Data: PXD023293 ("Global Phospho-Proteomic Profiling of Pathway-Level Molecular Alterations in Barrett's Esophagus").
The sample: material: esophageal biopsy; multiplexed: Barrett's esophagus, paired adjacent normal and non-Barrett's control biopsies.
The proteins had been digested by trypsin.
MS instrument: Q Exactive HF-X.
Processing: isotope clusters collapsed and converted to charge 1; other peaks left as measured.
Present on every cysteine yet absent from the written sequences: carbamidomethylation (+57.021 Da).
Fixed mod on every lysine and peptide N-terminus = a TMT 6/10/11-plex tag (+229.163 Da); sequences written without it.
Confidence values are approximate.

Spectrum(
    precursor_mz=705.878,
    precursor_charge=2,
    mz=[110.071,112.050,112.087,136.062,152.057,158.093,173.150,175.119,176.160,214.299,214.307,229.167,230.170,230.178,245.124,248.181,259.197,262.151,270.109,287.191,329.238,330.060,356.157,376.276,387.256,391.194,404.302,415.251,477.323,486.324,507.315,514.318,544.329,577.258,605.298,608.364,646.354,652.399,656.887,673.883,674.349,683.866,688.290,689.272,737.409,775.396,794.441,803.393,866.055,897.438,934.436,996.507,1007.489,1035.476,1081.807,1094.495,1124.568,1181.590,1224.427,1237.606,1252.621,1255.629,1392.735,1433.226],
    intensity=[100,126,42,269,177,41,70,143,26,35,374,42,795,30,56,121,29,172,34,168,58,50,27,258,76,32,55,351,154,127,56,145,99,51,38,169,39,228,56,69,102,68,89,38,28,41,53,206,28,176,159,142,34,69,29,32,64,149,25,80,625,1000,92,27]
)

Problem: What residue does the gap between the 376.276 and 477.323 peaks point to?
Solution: The distance between the peaks is 101.047, which fits the residue mass of threonine (T), 101.048.

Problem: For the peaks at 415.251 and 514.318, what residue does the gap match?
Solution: Observed 99.067, residue mass 99.068, matched to valine (V).

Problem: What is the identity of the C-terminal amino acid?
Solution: Lysine (K)

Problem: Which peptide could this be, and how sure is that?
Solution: GQVCEMTK (prob. 0.99)

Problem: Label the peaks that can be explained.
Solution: 230.17 intact tag, 259.20 a1, 287.19 b1, 376.28 y1, 387.26 a2, 415.25 b2, 477.32 y2, 486.32 a3, 514.32 b3, 608.36 y3, 646.35 a4, 674.35 b4, 737.41 y4, 775.40 a5, 803.39 b5, 897.44 y5, 934.44 b6, 996.51 y6, 1007.49 a7, 1035.48 b7, 1124.57 y7